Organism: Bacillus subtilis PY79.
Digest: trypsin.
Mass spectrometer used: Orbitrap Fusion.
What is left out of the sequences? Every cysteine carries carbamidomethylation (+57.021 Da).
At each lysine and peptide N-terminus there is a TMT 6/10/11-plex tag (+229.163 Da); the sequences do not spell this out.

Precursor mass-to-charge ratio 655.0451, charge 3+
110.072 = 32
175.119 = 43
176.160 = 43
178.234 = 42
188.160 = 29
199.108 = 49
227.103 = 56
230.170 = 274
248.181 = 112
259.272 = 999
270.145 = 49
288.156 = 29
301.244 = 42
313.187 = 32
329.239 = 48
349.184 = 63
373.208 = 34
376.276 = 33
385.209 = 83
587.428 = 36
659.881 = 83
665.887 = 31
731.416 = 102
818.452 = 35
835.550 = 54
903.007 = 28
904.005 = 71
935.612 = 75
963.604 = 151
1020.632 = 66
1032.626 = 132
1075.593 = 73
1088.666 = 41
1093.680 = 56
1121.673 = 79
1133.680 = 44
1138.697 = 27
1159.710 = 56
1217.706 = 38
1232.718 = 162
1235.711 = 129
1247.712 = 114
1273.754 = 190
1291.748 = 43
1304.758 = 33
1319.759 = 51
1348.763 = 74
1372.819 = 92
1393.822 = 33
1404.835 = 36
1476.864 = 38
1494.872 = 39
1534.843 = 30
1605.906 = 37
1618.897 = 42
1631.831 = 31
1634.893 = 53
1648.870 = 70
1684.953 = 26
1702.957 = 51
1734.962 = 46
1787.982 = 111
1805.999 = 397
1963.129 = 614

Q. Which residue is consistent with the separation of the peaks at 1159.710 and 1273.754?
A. Observed 114.044, residue mass 114.043, matched to asparagine (N).

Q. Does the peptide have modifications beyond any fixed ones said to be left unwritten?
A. No modification to report.

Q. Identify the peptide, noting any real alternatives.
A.
  VTSVDKANVLESSR, confident, 99%

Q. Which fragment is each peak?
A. y1 at 175.119, tag ion at 230.170, a1 at 301.244, b1 at 329.239, y3 at 349.184, b5 at 731.416, b6 at 1088.666, b7 at 1159.710, y9 at 1232.718, b8 at 1273.754, b9 at 1372.819, y13 at 1634.893, b12-NH3 at 1684.953, p at 1963.129

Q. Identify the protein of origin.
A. 3-isopropylmalate dehydrogenase (leuB, P05645), residues 187 to 200.